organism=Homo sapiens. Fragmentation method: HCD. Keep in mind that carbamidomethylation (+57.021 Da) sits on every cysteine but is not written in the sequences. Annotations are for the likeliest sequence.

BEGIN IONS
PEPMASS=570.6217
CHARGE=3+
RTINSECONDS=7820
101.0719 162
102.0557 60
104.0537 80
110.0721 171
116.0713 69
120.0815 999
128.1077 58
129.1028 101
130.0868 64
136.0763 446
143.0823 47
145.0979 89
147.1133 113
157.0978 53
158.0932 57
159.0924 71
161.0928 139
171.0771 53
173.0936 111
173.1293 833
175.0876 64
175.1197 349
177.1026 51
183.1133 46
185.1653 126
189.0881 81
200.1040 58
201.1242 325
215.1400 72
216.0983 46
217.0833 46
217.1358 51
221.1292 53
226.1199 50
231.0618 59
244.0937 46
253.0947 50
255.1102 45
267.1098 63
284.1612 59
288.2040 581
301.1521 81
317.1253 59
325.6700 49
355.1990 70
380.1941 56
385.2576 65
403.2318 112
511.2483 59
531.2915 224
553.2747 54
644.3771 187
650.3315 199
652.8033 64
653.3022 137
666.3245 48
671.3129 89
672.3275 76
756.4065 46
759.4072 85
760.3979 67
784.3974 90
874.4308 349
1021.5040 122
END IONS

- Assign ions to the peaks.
  y1 (175.1197), y2 (288.2040), y3 (403.2318), y4 (531.2915), y5 (644.3771), y6 (759.4072), y7 (874.4308), y8 (1021.5040), y8(2+) (511.2483), b2 (201.1242), y1-NH3 (158.0932), b2-H2O (183.1133), b3-H2O (284.1612), b4-H2O (355.1990), b7-NH3 (672.3275), a2 (173.1293), TA-CO internal (145.0979), ST-CO internal (161.0928), ST-H2O internal (171.0771), TA internal (173.0936), ST internal (189.0881), AQ internal (200.1040), IT internal (215.1400), QS internal (216.0983), N[+0.9840]D internal (231.0618), QD internal (244.0937), TAQ internal (301.1521), imm Q (101.0719), imm F (120.0815)

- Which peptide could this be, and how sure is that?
  SITAQSTFN[+0.9840]DLQDLR - 99%